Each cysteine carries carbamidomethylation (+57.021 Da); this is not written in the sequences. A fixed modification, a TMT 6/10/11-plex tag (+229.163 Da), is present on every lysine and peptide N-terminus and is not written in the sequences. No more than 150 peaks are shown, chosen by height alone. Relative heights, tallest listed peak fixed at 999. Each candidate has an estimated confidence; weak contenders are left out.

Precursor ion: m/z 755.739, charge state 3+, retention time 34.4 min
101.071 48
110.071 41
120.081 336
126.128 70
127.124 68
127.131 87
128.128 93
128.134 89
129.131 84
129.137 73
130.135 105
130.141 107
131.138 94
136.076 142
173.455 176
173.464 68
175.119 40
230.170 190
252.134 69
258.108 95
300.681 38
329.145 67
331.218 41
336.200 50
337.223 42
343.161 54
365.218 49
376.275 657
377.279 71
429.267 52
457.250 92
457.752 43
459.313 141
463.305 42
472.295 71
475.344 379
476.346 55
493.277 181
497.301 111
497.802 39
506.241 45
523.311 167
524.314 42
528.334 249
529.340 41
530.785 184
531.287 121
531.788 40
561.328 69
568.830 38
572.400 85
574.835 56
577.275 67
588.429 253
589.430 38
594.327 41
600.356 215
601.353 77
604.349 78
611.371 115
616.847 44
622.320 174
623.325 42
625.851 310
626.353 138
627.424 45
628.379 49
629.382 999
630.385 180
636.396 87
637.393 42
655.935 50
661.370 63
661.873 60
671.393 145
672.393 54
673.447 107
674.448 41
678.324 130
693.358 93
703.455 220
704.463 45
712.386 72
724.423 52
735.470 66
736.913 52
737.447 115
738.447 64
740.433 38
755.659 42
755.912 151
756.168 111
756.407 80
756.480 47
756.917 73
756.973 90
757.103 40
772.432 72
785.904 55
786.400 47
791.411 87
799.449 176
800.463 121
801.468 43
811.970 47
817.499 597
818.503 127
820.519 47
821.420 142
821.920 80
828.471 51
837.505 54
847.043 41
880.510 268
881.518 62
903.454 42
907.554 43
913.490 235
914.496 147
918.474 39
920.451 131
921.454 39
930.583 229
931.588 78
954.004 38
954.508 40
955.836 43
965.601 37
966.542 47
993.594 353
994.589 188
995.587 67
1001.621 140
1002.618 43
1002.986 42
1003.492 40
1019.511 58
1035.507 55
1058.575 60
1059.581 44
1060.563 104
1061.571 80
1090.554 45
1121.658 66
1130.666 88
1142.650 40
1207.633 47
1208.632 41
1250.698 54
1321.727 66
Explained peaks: 376.275 y1, 523.311 y2, 636.396 y3, 737.447 y4, 1058.575 y7, 954.004 y14++, 472.295 b2, 600.356 b3, 671.393 b4, 799.449 b5, 913.490 b6, 1060.563 b7, 1207.633 b8, 459.313 y2-CH4SO, 572.400 y3-CH4SO, 673.447 y4-CH4SO, 594.327 y8-H2O++, 331.218 a1, 101.071 immonium Q, 120.081 immonium F, 230.170 cleaved tag, 126.128 reporter ion, 127.124 reporter ion, 127.131 reporter ion, 128.128 reporter ion, 128.134 reporter ion, 129.131 reporter ion, 129.137 reporter ion, 130.135 reporter ion, 130.141 reporter ion, 131.138 reporter ion, 377.279 y1 isotope, 524.314 y2 isotope, 672.393 b4 isotope, 674.448 y4-CH4SO isotope, 738.447 y4 isotope, 914.496 b6 isotope, 954.508 y14++ isotope, 1059.581 y7 isotope, 1061.571 b7 isotope, 1208.632 b8 isotope
Potential peptides:
1. EIQAQNFFSSFTLM[Oxidation]K, probability 99%
Mods: oxidation on M14
Chemical formula: C98[13C]8H163N21[15N]2O29S
Explained intensity: 29%
Bonds covered: 12 of 14
Protein's organism: Homo sapiens
Measured neutral mass: 2264.195 Da
Order not fixed by the main ion series: S9-F11

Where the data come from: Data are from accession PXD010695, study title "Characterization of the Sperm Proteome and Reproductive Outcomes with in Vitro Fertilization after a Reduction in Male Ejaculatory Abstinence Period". The sample analysed here came from Homo sapiens. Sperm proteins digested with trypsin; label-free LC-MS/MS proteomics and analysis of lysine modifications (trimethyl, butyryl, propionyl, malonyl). Recorded for this sample: material: sperm from semen; clinical group: normal. The peptides result from digestion with trypsin. MS2 spectra: HCD, acquired on Orbitrap Fusion.